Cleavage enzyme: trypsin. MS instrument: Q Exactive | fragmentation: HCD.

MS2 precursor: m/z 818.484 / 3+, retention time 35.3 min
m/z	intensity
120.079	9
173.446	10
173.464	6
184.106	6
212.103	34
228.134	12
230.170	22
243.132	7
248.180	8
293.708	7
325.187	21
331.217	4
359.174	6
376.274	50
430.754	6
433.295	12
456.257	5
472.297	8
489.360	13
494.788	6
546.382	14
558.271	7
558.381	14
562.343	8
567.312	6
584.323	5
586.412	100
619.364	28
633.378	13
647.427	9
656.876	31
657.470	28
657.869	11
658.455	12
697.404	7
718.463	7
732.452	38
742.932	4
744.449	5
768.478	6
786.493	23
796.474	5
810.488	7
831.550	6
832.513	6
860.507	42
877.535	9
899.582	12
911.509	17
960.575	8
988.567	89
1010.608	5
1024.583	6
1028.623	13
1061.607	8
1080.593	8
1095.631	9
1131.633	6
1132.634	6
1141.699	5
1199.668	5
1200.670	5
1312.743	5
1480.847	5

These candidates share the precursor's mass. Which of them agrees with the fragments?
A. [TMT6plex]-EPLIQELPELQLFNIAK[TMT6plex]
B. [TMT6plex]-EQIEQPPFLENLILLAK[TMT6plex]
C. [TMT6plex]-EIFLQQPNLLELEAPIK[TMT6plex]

C fits best.

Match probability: 99%
Peak labels:
120.079  imm F
184.106  internal-PN-CO
212.103  internal-PN
228.134  internal-NL
230.170  whole tag
243.132  internal-LE
293.708  y3²⁺
325.187  internal-PNL
331.217  a1
376.274  y1
472.297  b2
489.360  y2
562.343  y8-H2O²⁺
567.312  internal-PNLLE
586.412  y3
619.364  b3
732.452  b4
768.478  y5-H2O
786.493  y5
832.513  a5
860.507  b5
899.582  y6
960.575  a6
988.567  b6
1010.608  y7-H2O
1028.623  y7
1141.699  y8
1199.668  b8
1200.670  b8 13C
1312.743  b9